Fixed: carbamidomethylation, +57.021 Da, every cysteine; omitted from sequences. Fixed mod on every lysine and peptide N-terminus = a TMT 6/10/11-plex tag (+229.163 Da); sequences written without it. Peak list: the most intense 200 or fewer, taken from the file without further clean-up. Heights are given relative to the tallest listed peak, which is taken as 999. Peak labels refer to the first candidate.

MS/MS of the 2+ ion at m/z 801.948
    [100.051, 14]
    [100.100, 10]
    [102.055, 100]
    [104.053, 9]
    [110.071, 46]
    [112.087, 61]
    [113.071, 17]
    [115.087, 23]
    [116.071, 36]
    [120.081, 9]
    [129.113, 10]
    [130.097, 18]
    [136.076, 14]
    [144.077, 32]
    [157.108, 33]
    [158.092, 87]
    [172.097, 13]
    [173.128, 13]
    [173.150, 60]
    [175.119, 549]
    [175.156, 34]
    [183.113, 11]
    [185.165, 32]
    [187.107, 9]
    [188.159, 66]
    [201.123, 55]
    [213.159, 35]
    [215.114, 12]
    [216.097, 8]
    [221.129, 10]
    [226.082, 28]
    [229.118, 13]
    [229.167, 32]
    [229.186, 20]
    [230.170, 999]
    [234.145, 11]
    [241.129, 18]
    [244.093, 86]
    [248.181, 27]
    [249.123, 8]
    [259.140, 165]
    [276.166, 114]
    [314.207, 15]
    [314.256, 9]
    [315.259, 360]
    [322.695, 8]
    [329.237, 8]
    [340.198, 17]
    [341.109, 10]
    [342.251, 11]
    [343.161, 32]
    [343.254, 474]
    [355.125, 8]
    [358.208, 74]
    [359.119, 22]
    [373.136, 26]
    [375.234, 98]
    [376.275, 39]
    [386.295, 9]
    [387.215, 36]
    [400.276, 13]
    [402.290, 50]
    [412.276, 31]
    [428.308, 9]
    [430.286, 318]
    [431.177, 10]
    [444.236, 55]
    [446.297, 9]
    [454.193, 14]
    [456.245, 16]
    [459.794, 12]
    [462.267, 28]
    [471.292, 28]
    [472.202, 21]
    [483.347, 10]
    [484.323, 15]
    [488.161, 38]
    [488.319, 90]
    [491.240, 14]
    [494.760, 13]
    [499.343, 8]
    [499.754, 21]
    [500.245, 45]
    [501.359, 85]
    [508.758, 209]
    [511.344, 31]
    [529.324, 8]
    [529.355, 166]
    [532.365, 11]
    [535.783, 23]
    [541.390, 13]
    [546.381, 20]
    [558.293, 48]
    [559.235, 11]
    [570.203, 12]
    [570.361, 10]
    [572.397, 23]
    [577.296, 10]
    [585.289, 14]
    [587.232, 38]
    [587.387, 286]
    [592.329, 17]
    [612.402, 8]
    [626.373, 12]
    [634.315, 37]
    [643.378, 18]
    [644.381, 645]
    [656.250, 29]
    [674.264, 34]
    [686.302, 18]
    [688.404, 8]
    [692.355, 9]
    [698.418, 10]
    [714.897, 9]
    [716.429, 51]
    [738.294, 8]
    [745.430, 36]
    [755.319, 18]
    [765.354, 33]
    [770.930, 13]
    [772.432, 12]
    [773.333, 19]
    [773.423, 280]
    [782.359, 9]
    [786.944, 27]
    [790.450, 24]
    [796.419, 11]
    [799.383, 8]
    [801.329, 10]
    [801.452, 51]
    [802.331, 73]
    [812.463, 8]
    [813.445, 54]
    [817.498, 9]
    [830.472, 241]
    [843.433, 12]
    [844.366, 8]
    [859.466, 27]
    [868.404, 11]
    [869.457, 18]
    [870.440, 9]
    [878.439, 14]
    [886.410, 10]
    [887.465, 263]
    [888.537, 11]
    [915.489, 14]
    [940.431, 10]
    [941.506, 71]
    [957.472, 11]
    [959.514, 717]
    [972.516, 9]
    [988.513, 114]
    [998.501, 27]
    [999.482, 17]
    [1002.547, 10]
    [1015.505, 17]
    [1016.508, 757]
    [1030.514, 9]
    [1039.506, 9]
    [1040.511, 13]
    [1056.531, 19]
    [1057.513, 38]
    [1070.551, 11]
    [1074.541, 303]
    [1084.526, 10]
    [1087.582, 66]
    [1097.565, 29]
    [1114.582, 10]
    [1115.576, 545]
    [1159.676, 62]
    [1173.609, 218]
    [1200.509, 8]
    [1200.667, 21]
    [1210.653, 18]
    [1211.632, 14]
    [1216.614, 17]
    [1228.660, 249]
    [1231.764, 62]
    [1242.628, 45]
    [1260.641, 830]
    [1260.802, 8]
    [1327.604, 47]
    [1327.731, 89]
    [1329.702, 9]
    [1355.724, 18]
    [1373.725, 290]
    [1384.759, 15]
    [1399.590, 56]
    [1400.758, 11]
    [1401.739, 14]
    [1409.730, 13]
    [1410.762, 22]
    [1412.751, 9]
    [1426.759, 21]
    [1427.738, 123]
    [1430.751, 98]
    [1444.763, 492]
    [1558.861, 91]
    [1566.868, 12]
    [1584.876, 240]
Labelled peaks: 102.055 = Imm-E, 112.087 = Imm-R-NH3, 129.113 = Imm-R, 157.108 = y1-H2O, 158.092 = y1-NH3, 173.128 = internal-VT-CO, 175.119 = y1, 183.113 = internal-VT-H2O, 185.165 = internal-VI-CO, 187.107 = internal-SV, 201.123 = internal-VT, 213.159 = internal-VI, 216.097 = internal-EN-CO, 226.082 = internal-EN-H2O, 229.118 = internal-EV, 230.170 = intact tag, 244.093 = internal-EN, 259.140 = y2-NH3, 276.166 = y2, 314.207 = internal-IVT, 315.259 = a1, 341.109 = internal-DEN-H2O, 343.161 = internal-NEV, 343.254 = b1, 355.125 = internal-ENE-H2O, 358.208 = y3-NH3, 359.119 = internal-DEN, 373.136 = internal-ENE, 375.234 = y3, 402.290 = a2, 412.276 = b2-H2O, 430.286 = b2, 431.177 = internal-SVDE, 456.245 = internal-NEVI, 471.292 = y4-NH3, 472.202 = internal-ENEV, 488.161 = internal-DENE, 488.319 = y4, 501.359 = a3, 511.344 = b3-H2O, 529.355 = b3, 570.361 = y5-NH3, 587.387 = y5, 626.373 = b4-H2O, 644.381 = b4, 698.418 = y6-H2O, 716.429 = y6, 745.430 = a5, 773.423 = b5, 812.463 = y7-H2O, 813.445 = y7-NH3, 830.472 = y7, 859.466 = a6, 869.457 = b6-H2O, 870.440 = b6-NH3, 887.465 = b6, 941.506 = y8-H2O, 959.514 = y8, 988.513 = a7, 998.501 = b7-H2O, 999.482 = b7-NH3, 1016.508 = b7, 1056.531 = y9-H2O, 1057.513 = y9-NH3, 1074.541 = y9, 1087.582 = a8, 1097.565 = b8-H2O, 1115.576 = b8, 1173.609 = y10, 1200.667 = a9, 1210.653 = b9-H2O, 1211.632 = b9-NH3, 1228.660 = b9, 1242.628 = y11-H2O, 1260.641 = y11, 1327.731 = b10, 1410.762 = b11-H2O
Best candidate: LSVDENEVIVTR - 99%
Formula: C66[13C]4H120N17[15N]O24
Theoretical neutral mass: 1601.8827 Da
Backbone bonds with an ion: 11 of 11
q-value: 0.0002
Neutral mass: 1601.881 Da
Order taken from the database: none

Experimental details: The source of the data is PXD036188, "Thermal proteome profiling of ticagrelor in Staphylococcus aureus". Species of origin: Staphylococcus aureus. Sample conditions: tmt mix: ticagrelor doses and temperatures (2D thermal proteome profiling). Enzyme: trypsin. The mass spectrometer was Q Exactive.